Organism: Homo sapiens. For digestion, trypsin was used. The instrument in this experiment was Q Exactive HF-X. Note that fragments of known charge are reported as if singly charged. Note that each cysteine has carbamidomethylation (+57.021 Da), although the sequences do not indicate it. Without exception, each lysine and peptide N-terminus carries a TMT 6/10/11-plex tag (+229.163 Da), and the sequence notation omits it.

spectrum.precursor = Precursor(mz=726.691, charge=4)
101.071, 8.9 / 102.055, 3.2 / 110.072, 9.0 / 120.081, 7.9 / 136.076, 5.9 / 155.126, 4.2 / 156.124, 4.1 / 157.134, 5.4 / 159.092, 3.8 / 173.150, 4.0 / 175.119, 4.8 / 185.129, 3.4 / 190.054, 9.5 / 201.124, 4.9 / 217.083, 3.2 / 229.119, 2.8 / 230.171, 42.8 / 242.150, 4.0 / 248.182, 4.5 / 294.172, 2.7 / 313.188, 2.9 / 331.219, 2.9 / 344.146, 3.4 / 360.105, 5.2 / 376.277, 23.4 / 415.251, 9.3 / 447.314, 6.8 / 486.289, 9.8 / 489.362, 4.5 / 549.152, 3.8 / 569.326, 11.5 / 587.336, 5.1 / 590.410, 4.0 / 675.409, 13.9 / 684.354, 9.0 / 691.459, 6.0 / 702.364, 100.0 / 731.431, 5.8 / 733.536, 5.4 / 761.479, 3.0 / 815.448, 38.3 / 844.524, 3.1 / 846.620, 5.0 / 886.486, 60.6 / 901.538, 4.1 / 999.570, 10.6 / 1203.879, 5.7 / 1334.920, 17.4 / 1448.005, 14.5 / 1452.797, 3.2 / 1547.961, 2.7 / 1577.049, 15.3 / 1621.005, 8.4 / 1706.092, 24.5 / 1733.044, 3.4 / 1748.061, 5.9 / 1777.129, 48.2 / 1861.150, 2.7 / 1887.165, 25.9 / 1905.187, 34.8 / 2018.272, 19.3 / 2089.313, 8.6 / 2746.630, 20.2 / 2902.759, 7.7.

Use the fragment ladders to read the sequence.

The 4+ precursor at m/z 726.691 corresponds to a neutral mass of 2902.735 Da.

y series, reading in from the C-terminus, initial value water plus a proton (19.018):
y1 376.277: +357.259 = K(+229.16)
y2 733.536: +357.259 = K(+229.16)
y3 846.620: +113.084 = L/I
y4 1203.879: +357.259 = K(+229.16)
y5 1334.920: +131.041 = M
y6 1448.005: +113.085 = L/I
y7 1577.049: +129.044 = E
y8 1706.092: +129.043 = E
y9 1777.129: +71.037 = A
y10 1905.187: +128.058 = Q
y11 2018.272: +113.085 = L/I
y12 2089.313: +71.041 = A
The gap from the last y ion to the whole peptide (MH+) is 814.43, which corresponds to an unread stretch

The b series is read from the N-terminus and starts from a proton (1.007):
b2 415.251: +414.244 = a gap that may be A + N, or G + Q, after taking off the terminal +229.16 (this step gives no order)
b3 486.289: +71.038 = A
b4 587.336: +101.047 = T
b5 702.364: +115.028 = D
b6 815.448: +113.084 = L/I
b7 886.486: +71.038 = A
b8 999.570: +113.084 = L/I

What the steps support is (414.244 Da)ATDLALQAEELMKLKK; they leave the rest open. Any L could be I.

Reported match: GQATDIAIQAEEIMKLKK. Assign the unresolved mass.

Gap 414.244 -> [+229.1629]-GQ (414.243)
Calculated mass 2902.734 Da; observed 2902.735 Da.

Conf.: 99%
Ion assignments: b5 (702.364) | b7 (886.486) | y9 (1777.129) | intact tag (230.171) | b6 (815.448) | y10 (1905.187) | y10-H2O (1887.165) | y8 (1706.092) | y1 (376.277) | y11 (2018.272) | y5 (1334.920) | y7 (1577.049) | y6 (1448.005) | b4-H2O (569.326) | b8 (999.570) | b3 (486.289) | b2 (415.251) | b5-H2O (684.354) | Q immonium (101.071) | y12 (2089.313) | internal-EIMK (731.431) | y4 (1203.879) | internal-IA-CO (157.134) | y2 (733.536) | b4 (587.336) | y3 (846.620) | internal-DI-CO (201.124) | internal-IQ (242.150) | internal-IA (185.129) | E immonium (102.055) | internal-TD (217.083) | internal-AIQ (313.188) | internal-DI (229.119)